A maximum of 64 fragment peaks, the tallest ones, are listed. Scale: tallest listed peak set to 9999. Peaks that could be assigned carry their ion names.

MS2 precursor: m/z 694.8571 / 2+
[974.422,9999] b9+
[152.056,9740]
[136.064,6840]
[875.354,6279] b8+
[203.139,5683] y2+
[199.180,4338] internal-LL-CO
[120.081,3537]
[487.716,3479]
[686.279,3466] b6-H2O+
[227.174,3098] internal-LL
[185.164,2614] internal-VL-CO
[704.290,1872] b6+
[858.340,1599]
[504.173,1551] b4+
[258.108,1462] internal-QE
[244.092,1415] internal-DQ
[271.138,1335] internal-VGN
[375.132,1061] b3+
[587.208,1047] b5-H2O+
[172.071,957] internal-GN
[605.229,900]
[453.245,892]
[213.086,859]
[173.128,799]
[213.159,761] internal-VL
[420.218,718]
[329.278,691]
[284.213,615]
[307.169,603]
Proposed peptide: MDQETVGNVVLLA - 99%
PTMs: none
Elemental formula: C59H101N15O21S
Calculated mass: 1387.7017 Da
Precursor error: -1.5 ppm
Cleavages seen: 6 of 12
Source protein: Arachidonate 5-lipoxygenase-activating protein (ALOX5AP, P20292)
Position in protein: 1-13
Measured neutral mass: 1387.700 Da
Termini: one end was not made by the enzyme
Stretches of unproven order: M1-Q3, T5-V6, G7-N8, V10-L11, L12-A13

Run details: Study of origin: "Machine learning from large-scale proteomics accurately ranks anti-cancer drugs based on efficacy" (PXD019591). Species sampled: Homo sapiens. Sample details: material: cancer cell line. Digestion was done with trypsin. Tandem mass spectra were obtained on Q Exactive Plus.